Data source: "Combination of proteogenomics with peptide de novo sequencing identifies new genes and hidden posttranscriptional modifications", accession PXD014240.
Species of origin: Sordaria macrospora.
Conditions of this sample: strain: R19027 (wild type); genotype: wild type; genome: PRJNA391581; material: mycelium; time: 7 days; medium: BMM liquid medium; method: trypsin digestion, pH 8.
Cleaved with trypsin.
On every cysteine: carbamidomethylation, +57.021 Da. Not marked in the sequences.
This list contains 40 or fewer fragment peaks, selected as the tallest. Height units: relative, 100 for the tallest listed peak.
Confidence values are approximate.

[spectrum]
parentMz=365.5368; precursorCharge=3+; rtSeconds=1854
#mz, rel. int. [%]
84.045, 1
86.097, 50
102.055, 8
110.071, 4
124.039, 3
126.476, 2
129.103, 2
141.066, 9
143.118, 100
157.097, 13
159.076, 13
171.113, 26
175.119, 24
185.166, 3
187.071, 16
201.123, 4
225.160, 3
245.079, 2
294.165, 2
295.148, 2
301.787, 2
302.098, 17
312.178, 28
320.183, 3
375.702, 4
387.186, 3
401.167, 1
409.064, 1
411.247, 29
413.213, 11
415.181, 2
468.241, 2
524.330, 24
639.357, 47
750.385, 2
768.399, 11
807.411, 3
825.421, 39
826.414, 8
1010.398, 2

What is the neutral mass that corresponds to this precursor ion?
Mass (neutral) 1093.589 Da, computed as (m/z − 1.00728) × 3.

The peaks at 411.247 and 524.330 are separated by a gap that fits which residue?
The interval measures 113.083 and matches leucine or isoleucine (L/I), residue mass 113.084.

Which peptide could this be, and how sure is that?
1) GLVGEDLVHR - confident, 99%

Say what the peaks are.
84.045 (imm E-18); 86.097 (imm L/I); 102.055 (imm E); 110.071 (imm H); 129.103 (int(VG-28)); 143.118 (a2); 157.097 (int(VG)); 159.076 (int(GE-28)); 171.113 (b2); 175.119 (y1); 187.071 (int(GE)); 294.165 (y2-18); 295.148 (y2-17); 302.098 (int(GED)); 312.178 (y2); 320.183 (y5^2); 375.702 (y6-18^2); 401.167 (int(VGED)); 411.247 (y3); 413.213 (y7^2); 415.181 (int(GEDL)); 524.330 (y4); 639.357 (y5); 750.385 (y6-18); 768.399 (y6); 807.411 (y7-18); 825.421 (y7)